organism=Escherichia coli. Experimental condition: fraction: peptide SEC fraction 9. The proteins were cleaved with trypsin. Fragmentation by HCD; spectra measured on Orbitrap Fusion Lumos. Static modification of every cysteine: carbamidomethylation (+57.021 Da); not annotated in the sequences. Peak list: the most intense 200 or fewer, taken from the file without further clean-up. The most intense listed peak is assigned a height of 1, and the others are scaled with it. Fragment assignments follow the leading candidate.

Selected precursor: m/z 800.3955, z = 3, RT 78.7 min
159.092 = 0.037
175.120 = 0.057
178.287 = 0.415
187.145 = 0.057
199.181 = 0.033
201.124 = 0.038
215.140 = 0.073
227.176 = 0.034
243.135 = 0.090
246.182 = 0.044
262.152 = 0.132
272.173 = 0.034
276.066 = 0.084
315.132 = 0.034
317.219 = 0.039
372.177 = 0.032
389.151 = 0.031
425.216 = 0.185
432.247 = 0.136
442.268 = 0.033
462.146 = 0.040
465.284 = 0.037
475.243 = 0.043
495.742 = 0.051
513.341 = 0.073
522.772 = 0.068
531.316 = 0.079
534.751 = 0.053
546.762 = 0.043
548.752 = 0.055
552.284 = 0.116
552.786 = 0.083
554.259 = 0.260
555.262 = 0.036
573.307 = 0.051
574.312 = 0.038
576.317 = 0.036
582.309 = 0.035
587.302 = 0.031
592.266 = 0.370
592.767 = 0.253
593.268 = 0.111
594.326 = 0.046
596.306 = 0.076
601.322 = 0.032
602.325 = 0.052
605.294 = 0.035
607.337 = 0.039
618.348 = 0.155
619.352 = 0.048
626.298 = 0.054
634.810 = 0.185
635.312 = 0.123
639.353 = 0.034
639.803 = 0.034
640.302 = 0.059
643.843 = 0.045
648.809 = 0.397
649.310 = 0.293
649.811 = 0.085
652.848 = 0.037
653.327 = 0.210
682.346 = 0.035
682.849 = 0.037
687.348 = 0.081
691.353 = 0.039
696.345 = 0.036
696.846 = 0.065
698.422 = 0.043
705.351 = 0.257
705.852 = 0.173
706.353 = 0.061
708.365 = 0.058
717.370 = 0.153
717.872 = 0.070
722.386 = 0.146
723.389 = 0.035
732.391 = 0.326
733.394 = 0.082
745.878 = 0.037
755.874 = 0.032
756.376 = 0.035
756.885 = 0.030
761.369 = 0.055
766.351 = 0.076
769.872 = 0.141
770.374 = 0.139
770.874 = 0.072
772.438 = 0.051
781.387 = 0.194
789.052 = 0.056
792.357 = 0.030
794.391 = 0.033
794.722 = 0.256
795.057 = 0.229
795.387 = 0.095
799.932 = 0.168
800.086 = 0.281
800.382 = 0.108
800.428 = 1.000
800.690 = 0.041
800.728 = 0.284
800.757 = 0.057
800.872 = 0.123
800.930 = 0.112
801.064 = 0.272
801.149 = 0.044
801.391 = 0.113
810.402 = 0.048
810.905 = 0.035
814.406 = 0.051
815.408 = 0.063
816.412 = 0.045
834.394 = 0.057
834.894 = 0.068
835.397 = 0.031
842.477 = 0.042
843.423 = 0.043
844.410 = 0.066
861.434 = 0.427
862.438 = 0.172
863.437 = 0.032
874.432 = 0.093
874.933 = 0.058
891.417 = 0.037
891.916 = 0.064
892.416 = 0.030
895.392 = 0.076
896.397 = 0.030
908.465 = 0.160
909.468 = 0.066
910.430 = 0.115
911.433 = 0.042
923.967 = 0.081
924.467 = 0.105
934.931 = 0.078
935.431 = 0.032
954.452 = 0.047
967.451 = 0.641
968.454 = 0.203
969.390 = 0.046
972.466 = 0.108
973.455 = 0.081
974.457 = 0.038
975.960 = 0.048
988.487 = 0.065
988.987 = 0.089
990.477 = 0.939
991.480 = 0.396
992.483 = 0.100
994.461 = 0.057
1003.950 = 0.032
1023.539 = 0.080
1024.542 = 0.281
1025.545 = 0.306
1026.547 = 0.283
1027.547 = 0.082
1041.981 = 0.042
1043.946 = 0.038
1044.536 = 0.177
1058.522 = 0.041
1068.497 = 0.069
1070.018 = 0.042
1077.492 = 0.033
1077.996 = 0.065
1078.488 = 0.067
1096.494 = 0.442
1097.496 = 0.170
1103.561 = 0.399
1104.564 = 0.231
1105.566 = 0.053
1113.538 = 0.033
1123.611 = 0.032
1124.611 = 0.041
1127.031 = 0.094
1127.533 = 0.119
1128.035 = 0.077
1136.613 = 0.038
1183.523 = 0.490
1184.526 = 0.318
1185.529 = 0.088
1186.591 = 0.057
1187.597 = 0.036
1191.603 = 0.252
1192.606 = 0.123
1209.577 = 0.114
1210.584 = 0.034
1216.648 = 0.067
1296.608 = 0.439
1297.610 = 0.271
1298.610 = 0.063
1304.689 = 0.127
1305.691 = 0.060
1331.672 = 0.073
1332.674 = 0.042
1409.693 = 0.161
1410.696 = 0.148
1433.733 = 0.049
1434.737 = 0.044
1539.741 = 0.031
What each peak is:
246.182 → y2 +VK
317.219 → y3 +A
432.247 → y4 +D
531.316 → y5 +V
618.348 → y6 +S
732.391 → y7 +N
861.434 → y8 +E
990.477 → y9 +E
495.742 → y9++
1103.561 → y10 +L
552.284 → y10++
1216.648 → y11 +L
1331.672 → y12 +D
215.140 → b2 +TL
465.284 → b4 +LH
594.326 → b5 +E
722.386 → b6 +Q
908.465 → b7 +W
1068.497 → b8 +C
534.751 → b8++
1183.523 → b9 +D
592.266 → b9++
1296.608 → b10 +L
648.809 → b10++
1409.693 → b11 +L
705.351 → b11++
769.872 → b12++ +E
834.394 → b13++ +E
891.417 → b14++ +N
934.931 → b15++ +S
1041.981 → b17++ +VD
1077.492 → b18++ +A
1127.031 → b19++ +V
601.322 → y6-NH3
843.423 → y8-H2O
844.410 → y8-NH3
972.466 → y9-H2O
973.455 → y9-NH3
576.317 → b5-H2O
639.803 → b10-H2O++
696.345 → b11-H2O++
975.960 → b16-NH3++
187.145 → a2
794.391 → parent-H2O+++
794.722 → parent-NH3+++
199.181 → internal LL-CO
227.176 → internal LL
243.135 → internal LE
276.066 → internal CD
372.177 → internal LEE
389.151 → internal CDL
462.146 → internal WCD
159.092 → immonium W
552.786 → y10++ iso1
592.767 → b9++ iso1
593.268 → b9++ iso2
619.352 → y6 iso1
649.310 → b10++ iso1
649.811 → b10++ iso2
705.852 → b11++ iso1
706.353 → b11++ iso2
723.389 → b6 iso1
733.394 → y7 iso1
770.374 → b12++ iso1
770.874 → b12++ iso2
795.057 → parent-NH3+++ iso1
795.387 → parent-NH3+++ iso2
834.894 → b13++ iso1
835.397 → b13++ iso2
862.438 → y8 iso1
863.437 → y8 iso2
891.916 → b14++ iso1
892.416 → b14++ iso2
909.468 → b7 iso1
935.431 → b15++ iso1
974.457 → y9-NH3 iso1
991.480 → y9 iso1
992.483 → y9 iso2
1077.996 → b18++ iso1
1104.564 → y10 iso1
1105.566 → y10 iso2
1127.533 → b19++ iso1
1128.035 → b19++ iso2
1184.526 → b9 iso1
1185.529 → b9 iso2
1297.610 → b10 iso1
1298.610 → b10 iso2
1332.674 → y12 iso1
1410.696 → b11 iso1
Assignment: TLLHEQWCDLLEENSVDAVK
How sure: 99%
Mods: only the fixed ones
Chemical formula: C104H163N27O36S
Precursor mass error: +7.2 ppm
Matched intensity: 50%
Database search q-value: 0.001
Protein's organism: Escherichia coli
Observed mass: 2398.165 Da
Termini: one end was not made by the enzyme